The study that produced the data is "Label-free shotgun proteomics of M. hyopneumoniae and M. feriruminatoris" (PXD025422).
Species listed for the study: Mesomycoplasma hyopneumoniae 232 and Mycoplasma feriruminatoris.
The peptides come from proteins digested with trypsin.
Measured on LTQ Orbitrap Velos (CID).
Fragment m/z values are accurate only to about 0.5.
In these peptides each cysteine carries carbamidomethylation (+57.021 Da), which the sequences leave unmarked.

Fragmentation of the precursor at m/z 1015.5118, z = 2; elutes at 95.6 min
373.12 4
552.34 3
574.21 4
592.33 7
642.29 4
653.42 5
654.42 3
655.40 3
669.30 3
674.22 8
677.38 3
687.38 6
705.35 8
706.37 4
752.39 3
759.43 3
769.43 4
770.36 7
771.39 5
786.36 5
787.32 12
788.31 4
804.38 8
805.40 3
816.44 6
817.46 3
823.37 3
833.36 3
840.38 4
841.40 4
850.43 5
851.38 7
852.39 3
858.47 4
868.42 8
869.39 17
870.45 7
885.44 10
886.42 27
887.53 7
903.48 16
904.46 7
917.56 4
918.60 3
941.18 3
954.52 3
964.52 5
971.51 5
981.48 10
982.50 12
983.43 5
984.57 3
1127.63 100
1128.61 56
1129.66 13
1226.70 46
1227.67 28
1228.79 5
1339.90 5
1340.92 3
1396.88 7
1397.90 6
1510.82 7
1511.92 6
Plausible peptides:
#1 NEEFNGLVIPTYTELYK, probability 0.90
#2 NEEFNGLVPITYTELYK, probability 0.10
Modifications: none; Mass error: +2.3 ppm; Intensity explained: 67%; Bonds covered: 10 of 16; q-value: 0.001; Source protein: Lipoprotein (mhp378, Q600S6); Position in protein: 513-529; Protein's organism: Mesomycoplasma hyopneumoniae; Observed mass: 2029.009 Da; Residues whose order the peaks leave open: N1-E3, I9-P10, E14-K17
Peak labels, taking the likeliest candidate: b3 373.12 | y4 552.34 | y5 653.42 | b6-NH3 674.22 | b7-H2O 786.36 | b7-NH3 787.32 | b7-NH3 iso1 788.31 | b7 804.38 | b7 iso1 805.40 | y6 816.44 | y6 iso1 817.46 | b8-H2O 885.44 | b8-NH3 886.42 | b8-NH3 iso1 887.53 | b8 903.48 | b8 iso1 904.46 | y7 917.56 | y9 1127.63 | y9 iso1 1128.61 | y10 1226.70 | y10 iso1 1227.67 | y11 1339.90 | y11 iso1 1340.92 | y12 1396.88 | y12 iso1 1397.90 | y13 1510.82 | y13 iso1 1511.92